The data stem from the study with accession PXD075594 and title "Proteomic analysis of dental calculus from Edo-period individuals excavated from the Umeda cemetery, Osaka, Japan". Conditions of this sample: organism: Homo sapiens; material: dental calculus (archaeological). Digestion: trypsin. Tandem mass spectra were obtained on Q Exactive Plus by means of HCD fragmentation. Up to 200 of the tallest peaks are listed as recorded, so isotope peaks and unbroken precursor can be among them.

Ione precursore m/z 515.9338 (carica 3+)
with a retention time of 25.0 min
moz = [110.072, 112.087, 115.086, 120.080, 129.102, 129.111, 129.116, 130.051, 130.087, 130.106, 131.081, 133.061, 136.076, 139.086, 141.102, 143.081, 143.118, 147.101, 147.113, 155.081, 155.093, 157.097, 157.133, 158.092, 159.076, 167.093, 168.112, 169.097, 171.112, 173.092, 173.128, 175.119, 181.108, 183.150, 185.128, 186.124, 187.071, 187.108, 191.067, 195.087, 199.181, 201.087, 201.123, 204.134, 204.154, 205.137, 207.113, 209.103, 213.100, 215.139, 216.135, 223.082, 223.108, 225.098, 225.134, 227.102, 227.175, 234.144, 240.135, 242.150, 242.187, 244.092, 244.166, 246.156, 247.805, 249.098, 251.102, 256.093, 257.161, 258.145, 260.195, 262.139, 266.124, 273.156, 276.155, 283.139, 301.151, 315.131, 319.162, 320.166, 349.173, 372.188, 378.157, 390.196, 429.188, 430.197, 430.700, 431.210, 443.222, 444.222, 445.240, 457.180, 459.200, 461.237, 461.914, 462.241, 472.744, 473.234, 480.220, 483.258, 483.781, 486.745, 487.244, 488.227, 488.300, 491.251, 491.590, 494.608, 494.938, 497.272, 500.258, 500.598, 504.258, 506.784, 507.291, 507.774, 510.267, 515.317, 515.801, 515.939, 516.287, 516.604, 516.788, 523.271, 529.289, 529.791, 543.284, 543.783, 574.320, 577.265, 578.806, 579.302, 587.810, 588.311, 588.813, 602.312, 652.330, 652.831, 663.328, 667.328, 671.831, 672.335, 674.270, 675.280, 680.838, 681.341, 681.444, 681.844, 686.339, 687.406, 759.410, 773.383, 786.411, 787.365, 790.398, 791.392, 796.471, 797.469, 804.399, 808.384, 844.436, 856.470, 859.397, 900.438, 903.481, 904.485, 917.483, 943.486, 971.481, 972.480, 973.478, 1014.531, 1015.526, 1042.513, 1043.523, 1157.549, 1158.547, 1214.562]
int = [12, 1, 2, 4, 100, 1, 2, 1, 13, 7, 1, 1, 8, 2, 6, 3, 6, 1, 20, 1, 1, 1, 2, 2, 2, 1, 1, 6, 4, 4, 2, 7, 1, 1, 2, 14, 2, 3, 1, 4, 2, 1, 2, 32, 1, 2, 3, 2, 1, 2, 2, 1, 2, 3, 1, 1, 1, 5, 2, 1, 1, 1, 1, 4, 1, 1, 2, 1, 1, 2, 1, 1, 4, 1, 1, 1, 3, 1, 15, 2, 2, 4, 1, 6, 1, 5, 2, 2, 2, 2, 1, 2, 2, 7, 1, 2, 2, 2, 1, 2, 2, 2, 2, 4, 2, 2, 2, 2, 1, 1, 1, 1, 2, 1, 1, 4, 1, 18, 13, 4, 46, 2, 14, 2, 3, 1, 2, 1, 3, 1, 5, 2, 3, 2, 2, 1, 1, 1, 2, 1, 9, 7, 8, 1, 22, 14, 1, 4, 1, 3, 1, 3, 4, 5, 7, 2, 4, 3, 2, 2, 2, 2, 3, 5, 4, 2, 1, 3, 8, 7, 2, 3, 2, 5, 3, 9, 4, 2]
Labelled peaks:
Imm-R-NH3: 112.087
y1-H2O: 129.102
y1-NH3: 130.087
y1: 147.113
b2-H2O: 168.112
b2-NH3: 169.097
b2: 186.124
y2-NH3: 187.108
y2: 204.134
y2 isotope: 205.137
b3-H2O: 225.134
int. AN(+0.98)G: 244.092
y3-H2O: 301.151
int. AAN(+0.98)G: 315.131
y3: 319.162
y3 isotope: 320.166
b4: 372.188
y4: 390.196
b8++: 430.197
b8++ isotope: 430.700
y9++: 445.240
y5: 461.237
y5 isotope: 462.241
b9++: 486.745
b10++: 543.284
b10++ isotope: 543.783
y6: 574.320
b11++: 578.806
y11++: 587.810
y11++ isotope: 588.311
y11++ 2nd isotope: 588.813
y12++: 652.330
y12++ isotope: 652.831
b13-NH3++: 663.328
b13++: 671.831
b13++ isotope: 672.335
y13++: 680.838
y13++ isotope: 681.341
y13++ 2nd isotope: 681.844
y7: 687.406
b8: 859.397
Peptide matches:
  GKGQ(+0.98)ERSDLLAAN(+0.98)GK (high)
Molecular formula: C63H108N20O25 | Intensity explained: 44% | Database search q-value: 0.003 | Observed mass: 1544.780 Da | Residues whose order the peaks leave open: G1-K2, E5-R6, S7-D8